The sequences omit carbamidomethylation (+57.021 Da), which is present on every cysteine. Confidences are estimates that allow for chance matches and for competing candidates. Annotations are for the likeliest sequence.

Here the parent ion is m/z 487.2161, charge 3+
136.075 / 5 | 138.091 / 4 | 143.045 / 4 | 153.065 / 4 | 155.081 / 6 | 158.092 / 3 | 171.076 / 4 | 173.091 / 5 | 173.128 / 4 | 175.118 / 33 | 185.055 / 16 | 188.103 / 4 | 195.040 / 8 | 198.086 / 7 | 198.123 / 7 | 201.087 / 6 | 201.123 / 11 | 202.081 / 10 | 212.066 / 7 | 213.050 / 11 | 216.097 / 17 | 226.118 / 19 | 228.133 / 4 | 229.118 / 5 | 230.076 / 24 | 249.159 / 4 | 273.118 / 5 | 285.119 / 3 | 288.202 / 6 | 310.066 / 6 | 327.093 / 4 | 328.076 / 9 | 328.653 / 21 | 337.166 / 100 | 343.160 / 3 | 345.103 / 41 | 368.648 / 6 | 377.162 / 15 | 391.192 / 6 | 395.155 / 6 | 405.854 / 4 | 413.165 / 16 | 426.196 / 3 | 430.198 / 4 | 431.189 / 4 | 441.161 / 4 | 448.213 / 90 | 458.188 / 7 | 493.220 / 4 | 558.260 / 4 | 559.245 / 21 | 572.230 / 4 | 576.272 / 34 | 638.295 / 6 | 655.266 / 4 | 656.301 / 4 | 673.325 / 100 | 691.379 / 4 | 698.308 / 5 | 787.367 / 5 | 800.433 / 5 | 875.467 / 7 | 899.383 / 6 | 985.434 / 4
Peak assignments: 175.118 (y1) | 391.192 (y3) | 448.213 (y4) | 576.272 (y5) | 673.325 (y6) | 337.166 (y6 2+) | 787.367 (y7) | 230.076 (b2) | 345.103 (b3) | 458.188 (b4) | 572.230 (b5) | 158.092 (y1-NH3) | 273.118 (y2-NH3) | 430.198 (y4-H2O) | 431.189 (y4-NH3) | 216.097 (y4-NH3 2+) | 558.260 (y5-H2O) | 559.245 (y5-NH3) | 656.301 (y6-NH3) | 328.653 (y6-NH3 2+) | 985.434 (y9-NH3) | 493.220 (y9-NH3 2+) | 212.066 (b2-H2O) | 213.050 (b2-NH3) | 327.093 (b3-H2O) | 328.076 (b3-NH3) | 441.161 (b4-NH3) | 655.266 (b6-H2O) | 202.081 (a2) | 198.123 (int. PQ-CO) | 201.123 (int. DL-CO) | 226.118 (int. PQ) | 228.133 (int. LN) | 229.118 (int. DL) | 343.160 (int. NDL)
First choice: DNDLNTNPQGTDR
Probability: 99%
PTMs: none
Chemical formula: C56H90N20O26
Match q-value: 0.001
Protein match: Uncharacterized protein (NVIE_016740, A0A060HS03)
Protein positions: 855-867
Species: Nitrososphaera viennensis
Specificity: one end was not made by the enzyme
Residues whose order the peaks leave open: D1-N2, T11-D12

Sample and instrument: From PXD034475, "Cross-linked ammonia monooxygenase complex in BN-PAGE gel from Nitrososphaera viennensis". Biological source: Nitrososphaera viennensis EN76. The sample: strain: EN76; material: membrane protein complex (ammonia monooxygenase band); treatment: DSSO cross-linking; medium: freshwater medium with ammonium chloride and pyruvate, continuous culture; extract: DDM membrane extract, BN-PAGE band 7. Proteins were proteolysed with trypsin. Fragmentation by HCD; spectra measured on Q Exactive HF.